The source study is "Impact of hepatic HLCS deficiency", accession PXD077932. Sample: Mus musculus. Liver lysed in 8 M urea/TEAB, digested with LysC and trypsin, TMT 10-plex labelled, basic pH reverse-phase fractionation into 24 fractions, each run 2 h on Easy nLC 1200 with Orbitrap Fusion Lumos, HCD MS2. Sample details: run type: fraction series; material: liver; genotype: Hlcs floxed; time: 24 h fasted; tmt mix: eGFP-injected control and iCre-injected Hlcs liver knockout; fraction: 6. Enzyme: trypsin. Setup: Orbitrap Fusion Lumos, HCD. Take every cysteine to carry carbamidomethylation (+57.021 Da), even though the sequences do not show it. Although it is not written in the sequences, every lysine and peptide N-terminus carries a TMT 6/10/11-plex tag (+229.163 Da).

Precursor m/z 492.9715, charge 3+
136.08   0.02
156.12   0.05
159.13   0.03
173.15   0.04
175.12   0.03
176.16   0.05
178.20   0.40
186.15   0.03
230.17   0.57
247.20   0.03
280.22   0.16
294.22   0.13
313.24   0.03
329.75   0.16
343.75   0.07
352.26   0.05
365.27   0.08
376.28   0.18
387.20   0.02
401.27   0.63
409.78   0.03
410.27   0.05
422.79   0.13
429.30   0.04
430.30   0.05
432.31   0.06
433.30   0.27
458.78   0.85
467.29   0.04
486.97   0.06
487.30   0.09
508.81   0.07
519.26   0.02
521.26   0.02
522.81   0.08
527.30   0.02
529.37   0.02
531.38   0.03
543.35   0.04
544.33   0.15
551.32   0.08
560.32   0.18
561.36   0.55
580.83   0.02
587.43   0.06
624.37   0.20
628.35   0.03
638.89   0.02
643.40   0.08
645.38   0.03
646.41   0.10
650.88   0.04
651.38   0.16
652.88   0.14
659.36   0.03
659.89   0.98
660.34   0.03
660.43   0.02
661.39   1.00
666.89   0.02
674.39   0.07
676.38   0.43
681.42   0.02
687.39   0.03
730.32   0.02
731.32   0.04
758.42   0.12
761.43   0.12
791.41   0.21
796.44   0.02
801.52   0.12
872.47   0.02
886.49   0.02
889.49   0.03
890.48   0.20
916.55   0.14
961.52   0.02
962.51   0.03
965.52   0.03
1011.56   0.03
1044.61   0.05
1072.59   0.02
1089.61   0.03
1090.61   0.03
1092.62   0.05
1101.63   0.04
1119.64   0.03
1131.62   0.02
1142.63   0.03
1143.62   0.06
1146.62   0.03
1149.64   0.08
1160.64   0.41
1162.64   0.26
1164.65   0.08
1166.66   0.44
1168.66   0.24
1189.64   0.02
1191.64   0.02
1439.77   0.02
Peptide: KVDDQGK
How sure: 0.99
Mods: only the fixed ones
Calculated mass: 1475.8916 Da
Error: +0.7 ppm
Explained intensity: 41%
Cleavages seen: 6 of 6
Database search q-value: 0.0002
Source protein: Bisphosphoglycerate mutase (Bpgm, P15327)
Location: 247-253
Species: Mus musculus
Precursor neutral mass: 1475.893 Da
Ion assignments:
* 230.17 = intact tag
* 294.22 = b1^2
* 343.75 = b2^2
* 376.28 = y1
* 387.20 = y5-18^2
* 401.27 = b3^2
* 433.30 = y2
* 458.78 = b4^2
* 486.97 = precursor-18^3
* 487.30 = precursor-17^3
* 522.81 = b5^2
* 543.35 = y3-18
* 544.33 = y3-17
* 551.32 = b6^2
* 561.36 = y3
* 587.43 = b1
* 659.36 = y4-17
* 676.38 = y4
* 791.41 = y5
* 801.52 = b3
* 872.47 = y6-18
* 890.48 = y6
* 916.55 = b4
* 1044.61 = b5
* 1101.63 = b6